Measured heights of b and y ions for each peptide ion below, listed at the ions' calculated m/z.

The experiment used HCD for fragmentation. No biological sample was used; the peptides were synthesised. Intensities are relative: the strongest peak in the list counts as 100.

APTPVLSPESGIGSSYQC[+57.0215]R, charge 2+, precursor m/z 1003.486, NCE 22
868.9172 -- 100.00 y16(2+)
1340.5900 -- 70.80 y12
1427.6219 -- 53.71 y13
579.3501 -- 33.37 b6
666.3821 -- 33.11 b7
919.4411 -- 27.42 y17(2+)
857.3571 -- 17.80 y7
1540.7061 -- 15.81 y14
466.2660 -- 14.50 b5
967.9675 -- 7.70 y18(2+)
1736.8273 -- 7.40 y16
1149.6150 -- 6.46 b12
1027.4625 -- 6.24 y9
670.7986 -- 6.07 y12(2+)
1114.4946 -- 5.96 y10
270.1448 -- 5.81 b3
714.3146 -- 5.08 y13(2+)

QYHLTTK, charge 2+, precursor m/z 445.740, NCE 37
147.1128 -- 100.00 y1
349.2082 -- 26.39 y3
248.1605 -- 24.13 y2
462.2922 -- 21.08 y4
300.1792 -- 17.59 y5(2+)
599.3511 -- 9.38 y5
381.7109 -- 9.23 y6(2+)
643.3198 -- 6.79 b5

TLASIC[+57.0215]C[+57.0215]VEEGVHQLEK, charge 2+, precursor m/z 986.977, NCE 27
1487.6617 -- 100.00 y12
879.9111 -- 65.58 y15(2+)
1068.5320 -- 56.20 y9
1327.6311 -- 49.34 y11
810.4468 -- 44.85 y7
215.1390 -- 43.63 b2
844.3925 -- 40.67 y14(2+)
654.3569 -- 34.20 y5
1167.6005 -- 33.69 y10
744.3345 -- 32.40 y12(2+)
373.2082 -- 30.98 b4
286.1761 -- 26.03 b3
939.4894 -- 17.36 y8
517.2980 -- 12.90 y4
1687.7778 -- 11.98 y14
389.2395 -- 11.04 y3
276.1554 -- 10.76 y2
486.2922 -- 9.99 b5
147.1128 -- 7.27 y1

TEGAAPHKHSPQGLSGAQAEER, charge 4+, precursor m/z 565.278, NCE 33
504.2412 -- 100.00 y4
632.2998 -- 56.93 y5
231.0975 -- 49.88 b2
847.3904 -- 35.33 y8
813.9028 -- 34.18 b17(2+)
676.6717 -- 33.76 y20(3+)
760.3584 -- 33.62 y7
433.2041 -- 33.03 y3
304.1616 -- 28.91 y2
778.3842 -- 27.08 b16(2+)
706.3575 -- 14.31 b14(2+)
175.1190 -- 13.23 y1
749.8735 -- 12.02 b15(2+)
649.8154 -- 11.24 b13(2+)
703.3369 -- 10.49 y6
610.3065 -- 8.47 y17(3+)
316.6536 -- 8.44 y5(2+)
877.9321 -- 8.26 b18(2+)
288.1190 -- 6.33 b3
359.1561 -- 6.16 b4
424.1989 -- 5.97 y8(2+)
665.3233 -- 5.91 y13(2+)
719.6859 -- 5.69 y21(3+)
621.8073 -- 5.44 y12(2+)
1017.4960 -- 5.07 y10
621.3047 -- 4.62 b12(2+)
500.2514 -- 4.53 b15(3+)
797.9003 -- 4.51 y15(2+)
252.6243 -- 4.21 y4(2+)
542.9376 -- 3.90 b17(3+)
652.3170 -- 3.34 b20(3+)
509.2516 -- 2.89 y10(2+)
352.1721 -- 2.62 y6(2+)

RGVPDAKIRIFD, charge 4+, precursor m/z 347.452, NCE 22
358.8696 -- 100.00 y9(3+)
537.8007 -- 91.80 y9(2+)
214.1299 -- 67.04 b2
313.1983 -- 59.42 b3
489.2744 -- 37.48 y8(2+)
431.7609 -- 23.29 y7(2+)
134.0448 -- 13.76 y1
663.3824 -- 11.85 y5
862.5145 -- 7.89 y7
550.2984 -- 7.31 y4
396.2423 -- 5.97 y6(2+)

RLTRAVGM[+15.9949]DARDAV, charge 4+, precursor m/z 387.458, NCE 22
477.2491 -- 100.00 b13(3+)
453.5701 -- 49.44 b12(3+)
377.7378 -- 21.70 b7(2+)
508.7689 -- 20.97 b9(2+)
460.2514 -- 11.05 y4
118.0863 -- 8.73 y1
451.2555 -- 4.65 b8(2+)
646.3155 -- 3.68 y6
531.2885 -- 3.42 y5
301.1727 -- 2.09 b8(3+)
415.2278 -- 2.05 b11(3+)
339.5150 -- 1.04 b9(3+)
189.1234 -- 0.85 y2

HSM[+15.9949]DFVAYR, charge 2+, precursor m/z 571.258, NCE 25
1004.4506 -- 100.00 y8
225.0982 -- 60.40 b2
917.4186 -- 46.61 y7
655.3562 -- 34.45 y5
175.1190 -- 32.76 y1
770.3832 -- 23.86 y6
487.1606 -- 18.66 b4
409.2194 -- 14.77 y3
508.2878 -- 12.31 y4
804.3345 -- 10.06 b7
967.3978 -- 7.09 b8
634.2290 -- 7.06 b5
502.7289 -- 6.00 y8(2+)
733.2974 -- 5.62 b6
338.1823 -- 4.44 y2

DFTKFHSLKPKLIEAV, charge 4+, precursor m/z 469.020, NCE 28
585.9979 -- 100.00 b15(3+)
118.0863 -- 54.49 y1
562.3189 -- 39.18 b14(3+)
189.1234 -- 15.66 y2
519.3047 -- 9.58 b13(3+)
263.1026 -- 9.38 b2
537.6591 -- 7.71 y14(3+)
388.6899 -- 6.99 b6(2+)
778.4534 -- 5.37 b13(2+)
721.9114 -- 5.25 b12(2+)
432.2060 -- 4.67 b7(2+)
552.7955 -- 4.40 b9(2+)
776.3726 -- 4.01 b6
481.6100 -- 3.70 b12(3+)
503.9766 -- 3.09 y13(3+)
364.1503 -- 2.24 b3
488.7480 -- 1.89 b8(2+)

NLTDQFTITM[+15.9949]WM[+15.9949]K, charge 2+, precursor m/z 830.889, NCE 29
228.1343 -- 100.00 b2
728.3106 -- 79.88 y5
942.4423 -- 68.60 y7
1089.5107 -- 46.58 y8
480.2275 -- 35.11 y3
329.1819 -- 32.57 b3
841.3947 -- 32.15 y6
294.1482 -- 30.79 y2
1433.6439 -- 29.42 y11
627.2629 -- 24.56 y4
1332.5963 -- 23.54 y10
147.1128 -- 18.44 y1
444.2089 -- 14.93 b4
1217.5693 -- 14.82 y9
572.2675 -- 13.10 b5
719.3359 -- 12.52 b6
820.3835 -- 4.14 b7
609.2883 -- 3.84 y9(2+)
717.3256 -- 2.65 y11(2+)
933.4677 -- 2.26 b8

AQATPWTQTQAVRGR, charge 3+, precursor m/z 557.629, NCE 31
650.3495 -- 100.00 y11(2+)
736.3918 -- 86.33 y13(2+)
700.8733 -- 26.39 y12(2+)
200.1030 -- 25.83 b2
271.1401 -- 10.33 b3
601.8231 -- 7.30 y10(2+)
508.7834 -- 7.02 y9(2+)
372.1878 -- 3.40 b4
458.2596 -- 1.39 y8(2+)
1016.5596 -- 1.30 y9
232.1404 -- 1.29 y2
175.1190 -- 0.96 y1
800.4211 -- 0.91 y14(2+)
394.2303 -- 0.52 y7(2+)
686.4056 -- 0.34 y6
915.5119 -- 0.31 y8
787.4533 -- 0.28 y7

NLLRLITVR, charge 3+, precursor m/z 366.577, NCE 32
435.7978 -- 100.00 y7(2+)
375.2350 -- 91.16 y3
175.1190 -- 47.05 y1
379.2558 -- 28.22 y6(2+)
492.3398 -- 22.39 y8(2+)
601.4032 -- 18.29 y5
274.1874 -- 17.60 y2
488.3191 -- 16.61 y4
497.3195 -- 10.88 b4
228.1343 -- 3.03 b2
188.1212 -- 2.23 y3(2+)
610.4035 -- 1.44 b5
341.2183 -- 0.82 b3
249.1634 -- 0.66 b4(2+)
244.6632 -- 0.32 y4(2+)

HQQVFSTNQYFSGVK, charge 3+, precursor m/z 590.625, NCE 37
493.2518 -- 100.00 b4
537.3031 -- 59.62 y5
394.1833 -- 59.38 b3
266.1248 -- 48.73 b2
390.2347 -- 48.05 y4
700.3665 -- 44.51 y6
147.1128 -- 39.72 y1
640.3202 -- 28.42 b5
828.4250 -- 15.03 y7
617.2860 -- 13.62 b10(2+)
303.2027 -- 12.85 y3
942.4680 -- 9.26 y8
1043.5156 -- 8.55 y9
812.3812 -- 7.82 b14(2+)
727.3522 -- 7.44 b6
246.1812 -- 7.10 y2

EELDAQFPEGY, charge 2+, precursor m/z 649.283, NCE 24
465.1980 -- 100.00 y4
612.2664 -- 56.05 y5
182.0812 -- 45.87 y1
833.3676 -- 39.48 b7
239.1026 -- 37.33 y2
686.2991 -- 26.39 b6
1059.4629 -- 12.05 b9
558.2406 -- 5.72 b5
259.0925 -- 5.28 b2
487.2035 -- 4.92 b4
811.3621 -- 3.37 y7
368.1452 -- 2.86 y3